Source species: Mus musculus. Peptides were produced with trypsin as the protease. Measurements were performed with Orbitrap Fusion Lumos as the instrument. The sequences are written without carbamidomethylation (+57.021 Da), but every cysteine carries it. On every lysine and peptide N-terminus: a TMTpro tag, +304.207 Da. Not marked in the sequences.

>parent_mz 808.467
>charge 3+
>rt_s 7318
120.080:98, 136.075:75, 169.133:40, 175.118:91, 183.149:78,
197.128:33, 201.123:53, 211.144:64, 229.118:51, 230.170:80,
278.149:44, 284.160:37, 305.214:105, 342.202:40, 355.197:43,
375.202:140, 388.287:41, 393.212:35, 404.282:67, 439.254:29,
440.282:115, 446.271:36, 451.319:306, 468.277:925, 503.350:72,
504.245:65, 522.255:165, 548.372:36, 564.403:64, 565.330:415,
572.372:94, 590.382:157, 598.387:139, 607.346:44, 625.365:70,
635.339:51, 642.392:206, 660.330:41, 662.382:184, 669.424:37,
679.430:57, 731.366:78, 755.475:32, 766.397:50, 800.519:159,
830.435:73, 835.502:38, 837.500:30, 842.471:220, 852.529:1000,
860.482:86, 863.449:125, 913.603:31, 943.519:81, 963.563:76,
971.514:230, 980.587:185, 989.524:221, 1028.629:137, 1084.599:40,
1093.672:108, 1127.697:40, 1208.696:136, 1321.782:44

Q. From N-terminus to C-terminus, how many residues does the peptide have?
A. Number of residues: 19.

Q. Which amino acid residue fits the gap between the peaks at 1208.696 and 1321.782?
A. For a gap of 113.086, the match is leucine or isoleucine (L/I), with residue mass 113.084.

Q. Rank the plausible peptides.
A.
1) YPPPTELLDLQPLPVSALR: 99%

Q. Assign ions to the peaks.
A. 136.075: imm Y; 169.133: int PV-CO; 175.118: y1; 183.149: int PL-CO; 197.128: int PV; 201.123: int LD-CO; 211.144: int PL; 229.118: int LD; 284.160: int PVS; 305.214: cleaved tag; 342.202: int LLD; 355.197: int PVSA; 393.212: int PPPT; 440.282: a1; 446.271: y4; 468.277: b1; 522.255: int PPPTE; 565.330: b2; 625.365: y6-NH3; 635.339: int PPPTEL; 642.392: y6; 662.382: b3; 755.475: y7; 835.502: y8-NH3; 842.471: b5-H2O; 852.529: y8; 860.482: b5; 963.563: y9-NH3; 971.514: b6-H2O; 980.587: y9; 989.524: b6; 1084.599: b7-H2O; 1093.672: y10; 1208.696: y11; 1321.782: y12
Probably mixed in: VVSPIIDVINM(ox)DNFQYVGASADLK (4+), giving 451.319: y1; 503.350: b2; 564.403: y2; 590.382: b3; 679.430: y3; 800.519: b5; 837.500: y5; 913.603: b6; 1028.629: b7; 1127.697: b8